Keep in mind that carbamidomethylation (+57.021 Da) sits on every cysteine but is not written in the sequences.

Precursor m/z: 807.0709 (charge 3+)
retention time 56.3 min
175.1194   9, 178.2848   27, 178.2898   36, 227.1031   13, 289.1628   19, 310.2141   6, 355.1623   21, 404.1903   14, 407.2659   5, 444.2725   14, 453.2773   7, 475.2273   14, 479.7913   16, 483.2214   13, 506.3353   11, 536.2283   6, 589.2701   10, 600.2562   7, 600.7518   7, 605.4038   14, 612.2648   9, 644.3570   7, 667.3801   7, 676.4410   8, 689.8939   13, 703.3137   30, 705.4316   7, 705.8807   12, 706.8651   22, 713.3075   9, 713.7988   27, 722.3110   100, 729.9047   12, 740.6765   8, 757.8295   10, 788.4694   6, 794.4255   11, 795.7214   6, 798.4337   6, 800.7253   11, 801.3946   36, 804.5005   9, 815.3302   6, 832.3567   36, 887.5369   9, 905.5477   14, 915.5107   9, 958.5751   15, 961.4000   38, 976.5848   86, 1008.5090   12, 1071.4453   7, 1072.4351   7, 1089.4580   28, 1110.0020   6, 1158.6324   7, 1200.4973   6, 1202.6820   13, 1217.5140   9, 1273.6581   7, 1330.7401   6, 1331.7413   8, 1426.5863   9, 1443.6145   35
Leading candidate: VPLPVVAQTAPEQQEENNADNR
Match probability: 99%
Not ruled out: none
Modified residues: none; Elemental formula: C101H163N31O38; Calculated mass: 2418.1775 Da; Mass error: +5.5 ppm; Matched intensity: 73%; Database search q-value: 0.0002; Organism: Escherichia coli; Neutral mass: 2418.191 Da; Residues whose order the peaks leave open: V1-L3, P11-E12
Peaks accounted for: 175.1194 -> y1+, 227.1031 -> internal PE, 289.1628 -> y2+, 310.2141 -> b3+, 355.1623 -> internal PEQ, 404.1903 -> y3+, 407.2659 -> b4+, 475.2273 -> y4+, 483.2214 -> internal PEQQ, 506.3353 -> b5+, 536.2283 -> y9-H2O++, 589.2701 -> y5+, 600.2562 -> y10-H2O++, 600.7518 -> y10-NH3++, 605.4038 -> b6+, 612.2648 -> internal PEQQE, 676.4410 -> b7+, 703.3137 -> y6+, 713.3075 -> y12-H2O++, 713.7988 -> y12-NH3++, 722.3110 -> y12++, 757.8295 -> y13++, 801.3946 -> precursor-NH3+++, 804.5005 -> b8+, 815.3302 -> y7-NH3+, 832.3567 -> y7+, 887.5369 -> b9-H2O+, 905.5477 -> b9+, 958.5751 -> b10-H2O+, 961.4000 -> y8+, 976.5848 -> b10+, 1071.4453 -> y9-H2O+, 1072.4351 -> y9-NH3+, 1089.4580 -> y9+, 1200.4973 -> y10-NH3+, 1202.6820 -> b12+, 1217.5140 -> y10+, 1330.7401 -> b13+, 1331.7413 -> b13+ isotope, 1426.5863 -> y12-NH3+, 1443.6145 -> y12+

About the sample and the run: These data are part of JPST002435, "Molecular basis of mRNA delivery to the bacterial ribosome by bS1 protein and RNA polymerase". The sample analysed here came from Escherichia coli. Sample conditions: fraction: peptide SEC fraction 9. Enzymatic digestion was performed using trypsin. Fragment spectra were generated by HCD and measured on Orbitrap Fusion Lumos.